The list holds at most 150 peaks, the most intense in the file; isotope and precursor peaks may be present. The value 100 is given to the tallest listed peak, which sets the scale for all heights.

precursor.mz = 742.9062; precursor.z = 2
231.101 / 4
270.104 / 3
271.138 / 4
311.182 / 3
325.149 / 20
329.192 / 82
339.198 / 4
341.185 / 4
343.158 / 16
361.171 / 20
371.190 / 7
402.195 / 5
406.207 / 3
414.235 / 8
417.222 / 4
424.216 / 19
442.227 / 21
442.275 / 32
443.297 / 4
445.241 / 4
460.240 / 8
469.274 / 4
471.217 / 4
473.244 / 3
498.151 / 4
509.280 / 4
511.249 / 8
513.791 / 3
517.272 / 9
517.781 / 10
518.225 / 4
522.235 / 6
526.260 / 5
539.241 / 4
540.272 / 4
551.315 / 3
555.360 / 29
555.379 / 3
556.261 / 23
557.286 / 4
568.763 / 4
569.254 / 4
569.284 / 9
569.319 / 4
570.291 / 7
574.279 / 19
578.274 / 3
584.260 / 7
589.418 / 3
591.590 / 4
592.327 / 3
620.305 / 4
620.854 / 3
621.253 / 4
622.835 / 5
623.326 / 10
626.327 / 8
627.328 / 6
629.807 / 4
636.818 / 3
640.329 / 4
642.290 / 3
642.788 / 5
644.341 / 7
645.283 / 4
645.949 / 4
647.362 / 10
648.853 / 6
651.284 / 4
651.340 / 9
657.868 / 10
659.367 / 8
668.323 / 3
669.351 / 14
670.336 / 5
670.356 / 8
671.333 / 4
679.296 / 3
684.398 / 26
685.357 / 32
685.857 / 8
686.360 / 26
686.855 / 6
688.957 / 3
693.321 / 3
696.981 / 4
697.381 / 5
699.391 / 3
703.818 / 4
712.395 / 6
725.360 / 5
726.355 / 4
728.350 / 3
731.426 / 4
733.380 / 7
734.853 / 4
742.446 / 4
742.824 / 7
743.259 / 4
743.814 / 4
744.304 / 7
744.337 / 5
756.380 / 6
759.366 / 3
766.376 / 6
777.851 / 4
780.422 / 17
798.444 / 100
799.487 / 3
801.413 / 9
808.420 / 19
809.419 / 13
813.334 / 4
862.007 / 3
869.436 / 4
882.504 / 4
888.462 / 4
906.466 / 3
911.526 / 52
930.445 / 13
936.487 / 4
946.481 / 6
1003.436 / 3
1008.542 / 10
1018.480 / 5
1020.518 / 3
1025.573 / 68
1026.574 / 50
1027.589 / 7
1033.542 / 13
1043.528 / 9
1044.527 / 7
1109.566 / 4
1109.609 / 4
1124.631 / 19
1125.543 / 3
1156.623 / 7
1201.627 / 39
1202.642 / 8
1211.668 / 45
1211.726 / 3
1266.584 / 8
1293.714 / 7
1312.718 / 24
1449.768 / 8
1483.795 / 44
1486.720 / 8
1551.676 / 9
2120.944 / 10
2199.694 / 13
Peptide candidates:
1) TATSVNINELLPGR (99%)
Mods: none
Chemical formula: C63H109N19O22
Theoretical neutral mass: 1483.7995 Da
Explained intensity: 49%
Residues the ladder does not order: T1-A2, P12-R14
Fragment assignments:
329.192: y3
442.275: y4
555.360: y5
684.398: y6
798.444: y7
911.526: y8
1025.573: y9
1124.631: y10
1211.668: y11
1312.718: y12
361.171: b4
460.240: b5
574.279: b6
801.413: b8
930.445: b9
1043.528: b10
1156.623: b11
311.182: y3-H2O
780.422: y7-H2O
1008.542: y9-NH3
343.158: b4-H2O
442.227: b5-H2O
556.261: b6-H2O
669.351: b7-H2O
670.336: b7-NH3
402.195: int TSVN
414.235: int SVNI
471.217: int NINE
670.356: b7-H2O isotope
1026.574: y9 isotope
1044.527: b10 isotope

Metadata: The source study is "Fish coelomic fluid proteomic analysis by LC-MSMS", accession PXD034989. The enzyme used for digestion was trypsin. MS used: timsTOF Pro.